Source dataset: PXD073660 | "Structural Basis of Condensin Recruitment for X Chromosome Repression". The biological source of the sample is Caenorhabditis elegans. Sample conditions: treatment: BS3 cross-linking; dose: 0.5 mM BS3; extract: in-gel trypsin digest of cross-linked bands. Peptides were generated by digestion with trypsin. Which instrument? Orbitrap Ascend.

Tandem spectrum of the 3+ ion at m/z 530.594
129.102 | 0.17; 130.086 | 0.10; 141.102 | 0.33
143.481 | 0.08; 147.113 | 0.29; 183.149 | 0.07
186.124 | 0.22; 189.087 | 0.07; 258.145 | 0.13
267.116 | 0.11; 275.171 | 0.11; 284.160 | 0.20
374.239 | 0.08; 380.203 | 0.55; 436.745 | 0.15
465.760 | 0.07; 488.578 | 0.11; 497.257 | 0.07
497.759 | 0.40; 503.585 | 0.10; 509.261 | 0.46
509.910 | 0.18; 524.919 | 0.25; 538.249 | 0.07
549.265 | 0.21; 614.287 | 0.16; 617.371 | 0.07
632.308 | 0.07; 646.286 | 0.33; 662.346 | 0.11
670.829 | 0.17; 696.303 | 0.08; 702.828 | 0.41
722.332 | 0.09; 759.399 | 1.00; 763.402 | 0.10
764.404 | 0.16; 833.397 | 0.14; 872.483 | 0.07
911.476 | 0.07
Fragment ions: 129.102: y1-H2O, 130.086: y1-NH3, 141.102: b2-H2O++, 147.113: y1, 258.145: b4++, 509.261: prec-CH4SO+++, 524.919: prec-NH3+++, 538.249: y8++, 549.265: y4, 614.287: y10-CH4SO++, 632.308: y5-CH4SO, 646.286: y10++, 670.829: y11-CH4SO++, 696.303: y5, 702.828: y11++, 722.332: b11++
Top hit: K[Carbamidomethyl]LSELEHM[Oxidation]C[Carbamidomethyl]LEK (prob. 60%); alternatively [Carbamidomethyl]-KLSELEHM[Oxidation]C[Carbamidomethyl]LEK (prob. 30%)
These differ only in where the modification sits.